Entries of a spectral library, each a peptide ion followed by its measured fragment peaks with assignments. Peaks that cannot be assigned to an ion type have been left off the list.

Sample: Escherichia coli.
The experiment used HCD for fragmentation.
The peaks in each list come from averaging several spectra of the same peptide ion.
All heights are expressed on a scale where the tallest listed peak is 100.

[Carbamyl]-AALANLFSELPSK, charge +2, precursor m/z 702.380
115.050 33 b1
120.081 7 Imm-F
129.102 6 y1-H2O
130.086 4 y1-NH3
147.113 12 y1
157.133 7 int(AL-CO)
158.092 8 a2
185.092 4 int(PS)
185.128 8 int(AL)
186.087 95 b2
211.144 3 int(LP)
216.134 3 y2-H2O
234.145 14 y2
256.165 6 int(ALA)
271.176 22 a3
299.171 86 b3
313.187 9 y3-H2O
331.197 100 y3
346.139 4 int(FSE-H2O)
364.151 4 int(FSE)
370.208 34 b4
375.202 4 int(NLF)
444.281 25 y4
477.235 5 int(LFSE)
484.251 10 b5
573.325 5 y5
580.309 5 b6-NH3
597.336 29 b6
660.356 22 y6
807.424 32 y7
920.508 10 y8
1017.526 4 y9-NH3
1034.551 23 y9
1088.563 6 y10-NH3
1105.588 22 y10
Confidence in the match: 99%

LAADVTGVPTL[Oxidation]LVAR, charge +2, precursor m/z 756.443
143.082 7 int(AA)
157.134 37 a2
175.119 45 y1
185.129 67 b2
199.108 9 int(PT)
201.124 14 int(VT)
246.156 10 y2
256.166 14 b3
258.109 27 int(AAD)
286.140 8 int(ADV)
328.187 21 int(PTL[Oxidation])
371.193 30 b4
441.273 18 int(PTL[Oxidation]L)
442.269 10 int(PTL[Oxidation]L) iso1
785.488 100 y7
884.559 11 y8
941.579 49 y9
1042.626 74 y10
1141.696 17 y11
1256.724 14 y12
1327.763 8 y13
Confidence in the match: 99%

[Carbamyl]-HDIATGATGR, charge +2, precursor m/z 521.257
110.072 65 Imm-H
153.077 34 a1
158.092 4 y1-NH3
175.119 9 y1
181.072 35 b1
232.140 3 y2
296.099 42 b2
316.161 6 y3-NH3
333.188 4 y3
381.188 5 a3
404.225 5 y4
409.182 8 b3
461.247 30 y5
480.220 3 b4
512.744 4 parent-NH3(2+)
562.294 52 y6
615.321 7 y7-H2O
616.309 4 y7-NH3
633.331 100 y7
746.415 50 y8
861.442 62 y9
Confidence in the match: 99%

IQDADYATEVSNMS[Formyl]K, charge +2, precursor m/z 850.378
129.103 23 y1-H2O
136.076 27 Imm-Y
147.113 12 y1
225.124 42 b2-NH3
242.150 100 b2
244.092 44 int(QD)
262.140 17 y2
302.098 15 int(DAD)
315.129 16 int(QDA)
357.178 63 b3
393.180 14 y3
430.156 15 int(QDAD)
507.225 25 y4
543.241 13 b5
594.256 72 y5
693.325 36 y6
784.834 12 y14-H2O(2+)
822.367 24 y7
923.416 47 y8
994.453 54 y9
1157.517 33 y10
1272.541 24 y11
1343.582 16 y12
1458.610 57 y13
Confidence in the match: 99%